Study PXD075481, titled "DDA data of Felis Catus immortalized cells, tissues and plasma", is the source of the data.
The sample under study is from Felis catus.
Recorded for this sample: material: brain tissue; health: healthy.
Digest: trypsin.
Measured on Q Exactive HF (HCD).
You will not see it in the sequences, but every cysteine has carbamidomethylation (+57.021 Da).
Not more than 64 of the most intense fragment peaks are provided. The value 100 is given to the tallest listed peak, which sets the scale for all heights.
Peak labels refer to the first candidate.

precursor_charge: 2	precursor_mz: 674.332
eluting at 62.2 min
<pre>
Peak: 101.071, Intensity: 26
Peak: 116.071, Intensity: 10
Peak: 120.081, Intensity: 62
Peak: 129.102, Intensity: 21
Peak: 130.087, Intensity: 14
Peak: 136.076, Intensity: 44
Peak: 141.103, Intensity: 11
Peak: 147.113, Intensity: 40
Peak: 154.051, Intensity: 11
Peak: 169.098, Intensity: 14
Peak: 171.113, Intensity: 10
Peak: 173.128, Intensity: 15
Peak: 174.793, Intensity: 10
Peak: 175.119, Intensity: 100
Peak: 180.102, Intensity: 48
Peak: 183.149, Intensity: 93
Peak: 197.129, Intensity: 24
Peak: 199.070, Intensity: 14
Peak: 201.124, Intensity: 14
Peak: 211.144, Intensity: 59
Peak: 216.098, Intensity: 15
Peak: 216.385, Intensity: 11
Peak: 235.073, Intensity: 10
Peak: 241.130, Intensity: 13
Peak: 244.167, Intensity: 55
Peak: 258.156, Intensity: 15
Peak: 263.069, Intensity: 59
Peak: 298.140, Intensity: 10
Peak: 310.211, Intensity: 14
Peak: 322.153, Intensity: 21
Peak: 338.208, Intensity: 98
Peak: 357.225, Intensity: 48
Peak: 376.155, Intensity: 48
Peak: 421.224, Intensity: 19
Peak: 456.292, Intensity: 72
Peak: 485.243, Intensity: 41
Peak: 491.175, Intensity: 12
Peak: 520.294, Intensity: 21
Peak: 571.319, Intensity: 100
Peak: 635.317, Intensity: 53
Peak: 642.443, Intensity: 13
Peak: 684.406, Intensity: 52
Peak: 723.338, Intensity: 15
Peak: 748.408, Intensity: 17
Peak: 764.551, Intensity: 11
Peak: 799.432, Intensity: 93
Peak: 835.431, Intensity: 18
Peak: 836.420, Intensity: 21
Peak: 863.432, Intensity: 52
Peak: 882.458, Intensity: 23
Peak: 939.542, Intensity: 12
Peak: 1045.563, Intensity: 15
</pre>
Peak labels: 175.119 [y1 +R]; 322.153 [y2 +M(+15.99)]; 421.224 [y3 +V]; 520.294 [y4 +V]; 635.317 [y5 +D]; 748.408 [y6 +L]; 863.432 [y7 +D]; 338.208 [b3 +(-17.03)-QLL]; 485.243 [b4 +M(+15.99)]; 258.156 [y2-CH4SO]; 357.225 [y3-CH4SO]; 456.292 [y4-CH4SO]; 571.319 [y5-CH4SO]; 684.406 [y6-CH4SO]; 799.432 [y7-CH4SO]; 197.129 [a2]; 310.211 [a3]; 376.155 [internal-LM(+15.99)D]; 101.071 [Imm-Q]
Hits:
  (-17.03)-QLLM(+15.99)DLDVVM(+15.99)R | 99%
Molecular formula: C57H98N14O19S2
Intensity explained: 53%
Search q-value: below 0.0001
Source protein: mitogen-activated protein kinase kinase (MAP2K4, A0ABI8A348)
Position in protein: 253-263